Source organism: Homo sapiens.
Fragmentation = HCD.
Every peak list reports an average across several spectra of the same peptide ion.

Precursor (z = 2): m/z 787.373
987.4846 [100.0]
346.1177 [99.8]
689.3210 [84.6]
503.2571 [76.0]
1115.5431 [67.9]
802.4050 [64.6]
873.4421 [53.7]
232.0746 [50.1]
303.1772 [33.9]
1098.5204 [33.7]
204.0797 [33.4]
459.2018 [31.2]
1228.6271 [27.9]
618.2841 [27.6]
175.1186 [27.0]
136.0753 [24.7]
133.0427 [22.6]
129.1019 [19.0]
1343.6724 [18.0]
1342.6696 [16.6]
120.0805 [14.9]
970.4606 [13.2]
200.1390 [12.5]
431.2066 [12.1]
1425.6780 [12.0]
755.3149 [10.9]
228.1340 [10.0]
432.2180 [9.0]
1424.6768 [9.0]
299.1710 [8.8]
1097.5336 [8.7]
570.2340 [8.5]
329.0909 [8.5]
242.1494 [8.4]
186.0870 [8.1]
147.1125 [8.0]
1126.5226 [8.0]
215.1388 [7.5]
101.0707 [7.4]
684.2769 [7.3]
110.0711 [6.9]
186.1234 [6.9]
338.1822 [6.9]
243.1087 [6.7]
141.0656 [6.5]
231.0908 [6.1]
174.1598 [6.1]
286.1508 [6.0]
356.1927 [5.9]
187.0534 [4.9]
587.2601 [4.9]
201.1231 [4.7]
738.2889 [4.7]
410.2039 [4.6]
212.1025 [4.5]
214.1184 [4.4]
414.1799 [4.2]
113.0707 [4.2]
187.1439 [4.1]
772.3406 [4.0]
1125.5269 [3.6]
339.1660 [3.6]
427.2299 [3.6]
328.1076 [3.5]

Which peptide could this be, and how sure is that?
#1 C[Carbamidomethyl]ANLQNAIADAEQR - near certain

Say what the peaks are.
175.1186 = y1 | 303.1772 = y2 | 432.2180 = y3 | 503.2571 = y4 | 618.2841 = y5 | 689.3210 = y6 | 802.4050 = y7 | 873.4421 = y8 | 987.4846 = y9 | 1115.5431 = y10 | 1228.6271 = y11 | 1342.6696 = y12 | 232.0746 = b2 | 346.1177 = b3 | 459.2018 = b4 | 587.2601 = b5 | 772.3406 = b7 | 286.1508 = y2-NH3 | 970.4606 = y9-NH3 | 1097.5336 = y10-H2O | 1098.5204 = y10-NH3 | 328.1076 = b3-H2O | 329.0909 = b3-NH3 | 570.2340 = b5-NH3 | 684.2769 = b6-NH3 | 755.3149 = b7-NH3 | 133.0427 = a1 | 204.0797 = a2 | 431.2066 = a4 | 186.0870 = int(AN) | 200.1390 = int(NL-CO) | 228.1340 = int(NL) | 242.1494 = int(LQ) | 243.1087 = int(QN) | 299.1710 = int(ANL) | 356.1927 = int(NLQ) | 427.2299 = int(ANLQ) | 101.0707 = Imm-Q | 1343.6724 = y12+i

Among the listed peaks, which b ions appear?
b2, b3, b4, b5 and b7.

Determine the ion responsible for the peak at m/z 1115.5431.
m/z: 1115.5431 | Ion: y10 | Description: the last 10 residues (QNAIADAEQR), charge 1+

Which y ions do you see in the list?
y1, y2, y3, y4, y5, y6, y7, y8, y9, y10, y11 and y12.

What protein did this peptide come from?
Keratin, type II cytoskeletal 5 (KRT5, P13647), residues 407 to 420.